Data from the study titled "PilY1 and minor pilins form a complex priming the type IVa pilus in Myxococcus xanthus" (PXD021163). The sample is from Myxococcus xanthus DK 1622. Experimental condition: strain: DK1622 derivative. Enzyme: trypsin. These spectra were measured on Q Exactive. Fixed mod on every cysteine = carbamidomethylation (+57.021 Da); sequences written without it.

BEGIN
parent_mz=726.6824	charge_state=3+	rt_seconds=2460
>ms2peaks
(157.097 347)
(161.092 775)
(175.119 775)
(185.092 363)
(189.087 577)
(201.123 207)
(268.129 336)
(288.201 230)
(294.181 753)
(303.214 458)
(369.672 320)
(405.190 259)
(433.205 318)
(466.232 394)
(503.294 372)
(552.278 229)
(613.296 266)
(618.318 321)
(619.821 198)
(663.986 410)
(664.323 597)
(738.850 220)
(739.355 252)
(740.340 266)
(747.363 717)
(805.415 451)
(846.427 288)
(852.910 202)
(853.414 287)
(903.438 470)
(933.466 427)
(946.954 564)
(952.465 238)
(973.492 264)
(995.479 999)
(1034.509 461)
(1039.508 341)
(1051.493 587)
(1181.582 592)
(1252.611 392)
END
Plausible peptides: {"STPSTVESHAFTSVEDAEKR": 0.99}
Elemental formula: C91H144N26O36 | Precursor mass error: +0.8 ppm | Matched intensity: 69% | Bond coverage: 15 of 19 | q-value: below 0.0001 | Organism: Myxococcus xanthus | Precursor neutral mass: 2177.025 Da
Peaks accounted for:
175.12,y1
303.21,y2
503.29,y4
618.32,y5
747.36,y6
846.43,y7
933.47,y8
1034.51,y9
1181.58,y10
1252.61,y11
738.85,y13^2
852.91,y15^2
903.44,y16^2
946.95,y17^2
995.48,y18^2
663.99,y18^3
189.09,b2
268.13,b3-H2O
161.09,a2
157.10,internal PS-CO
185.09,internal PS
201.12,internal TV
664.32,y18^3 isotope
739.36,y13^2 isotope
853.41,y15^2 isotope